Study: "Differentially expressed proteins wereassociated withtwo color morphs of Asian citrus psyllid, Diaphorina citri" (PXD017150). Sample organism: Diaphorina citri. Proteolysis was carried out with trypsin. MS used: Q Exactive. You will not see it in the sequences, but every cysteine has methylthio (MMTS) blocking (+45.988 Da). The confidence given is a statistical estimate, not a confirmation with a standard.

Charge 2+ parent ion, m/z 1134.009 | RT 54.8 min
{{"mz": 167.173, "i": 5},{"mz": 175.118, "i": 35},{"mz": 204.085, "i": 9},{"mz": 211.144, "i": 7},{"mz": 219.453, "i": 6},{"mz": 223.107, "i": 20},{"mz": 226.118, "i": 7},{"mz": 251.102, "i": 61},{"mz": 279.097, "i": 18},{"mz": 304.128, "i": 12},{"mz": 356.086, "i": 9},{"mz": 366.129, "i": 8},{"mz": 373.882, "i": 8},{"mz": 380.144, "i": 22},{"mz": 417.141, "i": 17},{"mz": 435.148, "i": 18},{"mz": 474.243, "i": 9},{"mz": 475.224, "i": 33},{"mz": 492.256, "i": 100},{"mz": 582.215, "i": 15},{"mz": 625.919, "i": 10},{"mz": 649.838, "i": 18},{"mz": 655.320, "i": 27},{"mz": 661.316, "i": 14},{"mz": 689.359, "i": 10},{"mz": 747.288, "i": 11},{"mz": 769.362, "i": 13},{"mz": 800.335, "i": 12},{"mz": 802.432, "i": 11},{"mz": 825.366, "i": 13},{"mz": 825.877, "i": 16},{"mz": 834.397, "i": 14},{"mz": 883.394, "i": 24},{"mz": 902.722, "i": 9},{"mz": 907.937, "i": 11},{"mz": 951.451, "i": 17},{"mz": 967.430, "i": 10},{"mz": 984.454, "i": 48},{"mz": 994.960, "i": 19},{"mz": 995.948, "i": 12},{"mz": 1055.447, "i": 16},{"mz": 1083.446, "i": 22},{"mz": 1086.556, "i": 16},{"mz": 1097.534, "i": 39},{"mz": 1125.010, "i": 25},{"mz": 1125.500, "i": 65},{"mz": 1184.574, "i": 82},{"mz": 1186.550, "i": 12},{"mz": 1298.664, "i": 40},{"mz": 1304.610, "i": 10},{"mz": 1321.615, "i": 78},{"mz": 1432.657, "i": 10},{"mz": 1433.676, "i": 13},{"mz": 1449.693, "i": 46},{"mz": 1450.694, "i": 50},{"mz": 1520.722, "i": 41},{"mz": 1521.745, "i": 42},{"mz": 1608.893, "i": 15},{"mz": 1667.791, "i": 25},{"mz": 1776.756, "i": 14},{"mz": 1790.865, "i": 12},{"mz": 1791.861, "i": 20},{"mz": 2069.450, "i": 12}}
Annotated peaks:
m/z 175.118: y1+
m/z 492.256: y4+
m/z 655.320: y5+
m/z 769.362: y6+
m/z 883.394: y7+
m/z 984.454: y8+
m/z 1097.534: y9+
m/z 1184.574: y10+
m/z 1321.615: y11+
m/z 661.316: y11++
m/z 1449.693: y12+
m/z 1520.722: y13+
m/z 1667.791: y14+
m/z 834.397: y14++
m/z 907.937: y15++
m/z 951.451: y16++
m/z 994.960: y17++
m/z 279.097: b2+
m/z 366.129: b3+
m/z 747.288: b6+
m/z 1083.446: b9+
m/z 474.243: y4-H2O+
m/z 475.224: y4-NH3+
m/z 967.430: y8-NH3+
m/z 1304.610: y11-NH3+
m/z 1432.657: y12-NH3+
m/z 825.877: y14-NH3++
m/z 435.148: b4-H2O+
m/z 582.215: b5-H2O+
m/z 800.335: b7-H2O+
m/z 251.102: a2+
m/z 1125.010: precursor-H2O++
m/z 1125.500: precursor-NH3++
m/z 1450.694: y12+ isotope
Best hit: DYSSFFAQHSLTNNYPGYR
ID confidence: secure, 99%
PTMs: none; Theoretical neutral mass: 2266.0079 Da; Intensity explained: 71%; Backbone bonds with an ion: 15 of 18; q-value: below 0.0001; From protein: Pollen-specific leucine-rich repeat extensin-like protein 2 (LOC103505110, A0A3Q0IJE5); Location: 162-180; Order not fixed by the main ion series: D1-Y2, P16-Y18